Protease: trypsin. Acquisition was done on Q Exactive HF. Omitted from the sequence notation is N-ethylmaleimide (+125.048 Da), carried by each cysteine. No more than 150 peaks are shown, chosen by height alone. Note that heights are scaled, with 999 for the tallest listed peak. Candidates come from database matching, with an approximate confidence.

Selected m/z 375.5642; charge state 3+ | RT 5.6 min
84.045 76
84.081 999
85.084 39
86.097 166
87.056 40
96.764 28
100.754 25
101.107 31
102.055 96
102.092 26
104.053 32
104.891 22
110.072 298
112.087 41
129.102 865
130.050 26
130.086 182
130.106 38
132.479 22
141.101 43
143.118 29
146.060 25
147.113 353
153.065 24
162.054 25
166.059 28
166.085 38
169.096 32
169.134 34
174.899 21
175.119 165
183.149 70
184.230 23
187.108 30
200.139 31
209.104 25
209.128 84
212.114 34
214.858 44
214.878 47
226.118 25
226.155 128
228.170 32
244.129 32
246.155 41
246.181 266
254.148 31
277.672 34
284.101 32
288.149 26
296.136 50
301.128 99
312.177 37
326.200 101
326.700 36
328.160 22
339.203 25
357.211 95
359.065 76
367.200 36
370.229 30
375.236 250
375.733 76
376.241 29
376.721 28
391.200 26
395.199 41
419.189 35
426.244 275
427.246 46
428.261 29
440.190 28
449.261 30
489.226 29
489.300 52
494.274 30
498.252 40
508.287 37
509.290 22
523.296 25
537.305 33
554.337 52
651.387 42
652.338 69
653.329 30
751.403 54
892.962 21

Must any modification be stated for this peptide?
The answer is no.

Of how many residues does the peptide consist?
It has 10 residues.

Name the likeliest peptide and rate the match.
KVSAHIKDVK
Assignment confidence: 99%

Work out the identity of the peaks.
- imm. K-NH3, 84.081
- y1-H2O+, 129.102
- y1+, 147.113
- imm. H, 110.072
- y2+, 246.181
- y1-NH3+, 130.086
- imm. L/I, 86.097
- int. IKD, 357.211
- y4+, 489.300
- int. SAH, 296.136
- imm. K-NH3 iso1, 85.084
- y1-H2O+ iso1, 130.106
- b2+, 228.170
- a1+, 101.107
- int. HIKD, 494.274
- y6++, 370.229
- y8++, 449.261
- b5+, 523.296